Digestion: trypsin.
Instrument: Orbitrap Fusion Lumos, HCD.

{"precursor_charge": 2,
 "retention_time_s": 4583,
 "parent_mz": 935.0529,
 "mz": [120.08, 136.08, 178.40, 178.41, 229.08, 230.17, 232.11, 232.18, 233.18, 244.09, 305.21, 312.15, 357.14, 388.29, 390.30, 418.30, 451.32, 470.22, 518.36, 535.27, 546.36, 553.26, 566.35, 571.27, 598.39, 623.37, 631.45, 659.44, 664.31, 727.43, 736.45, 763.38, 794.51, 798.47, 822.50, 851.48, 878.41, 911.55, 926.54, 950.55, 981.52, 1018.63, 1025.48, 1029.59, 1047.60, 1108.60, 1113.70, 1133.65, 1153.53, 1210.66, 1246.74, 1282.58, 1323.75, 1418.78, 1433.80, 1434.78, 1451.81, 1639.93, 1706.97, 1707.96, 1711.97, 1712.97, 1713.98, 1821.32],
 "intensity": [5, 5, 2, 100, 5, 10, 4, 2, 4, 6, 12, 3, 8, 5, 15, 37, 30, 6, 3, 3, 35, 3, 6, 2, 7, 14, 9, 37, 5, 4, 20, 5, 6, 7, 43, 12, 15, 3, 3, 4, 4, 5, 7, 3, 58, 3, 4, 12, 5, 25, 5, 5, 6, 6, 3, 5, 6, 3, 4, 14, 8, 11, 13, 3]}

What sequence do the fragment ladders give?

Precursor record: m/z 935.0529 | charge 2+ | neutral mass 1868.091 Da.

The y-ion series, read from the C-terminus, with a start of 19.018 (water plus a proton):
y1 451.32: +432.30 = K(+304.21)
y2 566.35: +115.03 = D
y3 623.37: +57.02 = G
y4 736.45: +113.08 = L/I
y5 851.48: +115.03 = D
y6 950.55: +99.07 = V
y7 1047.60: +97.05 = P
y8 1210.66: +163.06 = Y
y9 1323.75: +113.09 = L/I
y10 1451.81: +128.06 = Q
Subtracting the last y ion from MH+: 417.29 = L/I with the terminal +304.21

b ladder from the N-terminus, baseline proton = 1.007:
b1 418.30: +417.29 = L/I with the terminal +304.21
b2 546.36: +128.06 = Q
b3 659.44: +113.08 = L/I
b4 822.50: +163.06 = Y
b6 1018.63: +196.13 = a gap, perhaps P + V
b7 1133.65: +115.02 = D
b8 1246.74: +113.09 = L/I
b10 1418.78: +172.04 = a gap, perhaps D + G
Step from the last b ion to MH+ less water: 432.31 = K(+304.21)

Answer: the peptide is [TMTpro]-IQIYPVDLGDK[TMTpro], with calculated mass 1868.090 Da. The ladders do not distinguish L from I.

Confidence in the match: 99%
Fragment ions: [(451.32, "y1"), (566.35, "y2"), (623.37, "y3"), (736.45, "y4"), (851.48, "y5"), (950.55, "y6"), (1047.60, "y7"), (1210.66, "y8"), (1323.75, "y9"), (1451.81, "y10"), (418.30, "b1"), (546.36, "b2"), (659.44, "b3"), (822.50, "b4"), (1018.63, "b6"), (1133.65, "b7"), (1246.74, "b8"), (1418.78, "b10"), (1029.59, "y7-H2O"), (1433.80, "y10-H2O"), (1434.78, "y10-NH3"), (390.30, "a1"), (518.36, "a2"), (631.45, "a3"), (794.51, "a4"), (926.54, "p-NH3^2+"), (312.15, "internal PVD"), (136.08, "imm(Y)"), (305.21, "intact tag")]